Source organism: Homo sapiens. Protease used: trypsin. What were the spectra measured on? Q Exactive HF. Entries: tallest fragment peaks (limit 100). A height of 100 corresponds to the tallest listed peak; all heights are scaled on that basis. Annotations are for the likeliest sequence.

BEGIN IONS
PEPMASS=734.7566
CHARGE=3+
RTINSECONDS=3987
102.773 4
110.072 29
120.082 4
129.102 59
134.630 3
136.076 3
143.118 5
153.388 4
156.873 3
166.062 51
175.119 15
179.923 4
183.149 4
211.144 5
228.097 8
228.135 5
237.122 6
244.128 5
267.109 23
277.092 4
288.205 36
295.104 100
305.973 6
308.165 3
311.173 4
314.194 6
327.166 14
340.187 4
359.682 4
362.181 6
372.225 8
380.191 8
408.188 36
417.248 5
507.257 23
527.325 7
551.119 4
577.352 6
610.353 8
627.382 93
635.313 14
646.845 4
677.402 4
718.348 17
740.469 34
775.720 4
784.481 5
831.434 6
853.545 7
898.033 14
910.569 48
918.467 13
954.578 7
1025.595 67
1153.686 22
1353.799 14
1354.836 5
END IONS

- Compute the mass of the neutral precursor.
  Applying (m/z − 1.00728) × 3 yields 2201.248 Da.

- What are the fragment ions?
  175.119: y(1)
288.205: y(2)
417.248: y(3)
627.382: y(5)
314.194: y(5)++
740.469: y(6)
853.545: y(7)
910.569: y(8)
1025.595: y(9)
1153.686: y(10)
577.352: y(10)++
1353.799: y(12)
677.402: y(12)++
784.481: y(14)++
898.033: y(16)++
954.578: y(17)++
166.062: b(1)
295.104: b(2)
408.188: b(3)
507.257: b(4)
635.313: b(5)
646.845: b(11)++
610.353: y(5)-NH3
277.092: b(2)-H2O
718.348: b(6)-H2O
359.682: b(6)-H2O++
831.434: b(7)-H2O
918.467: b(8)-H2O
267.109: a(2)
380.191: a(3)
183.149: int IP-CO
211.144: int IP
228.135: int VQ
244.128: int KD
340.187: int PLE
110.072: imm(H)

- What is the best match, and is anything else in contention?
  [Formyl]-HEIVQTLSLKDGLIPLEIR (prob. 0.90)

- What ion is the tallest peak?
  What appears at m/z 295.104 is b(2), namely the first 2 residues (HE), charge 1+.

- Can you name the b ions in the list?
  b1, b2, b3, b4, b5 and b11.

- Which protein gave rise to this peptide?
  Methanethiol oxidase (SELENBP1, Q13228), residues 236 to 254.

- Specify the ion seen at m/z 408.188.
  It is b(3) at m/z 408.188: the first 3 residues (HEI), charge 1+.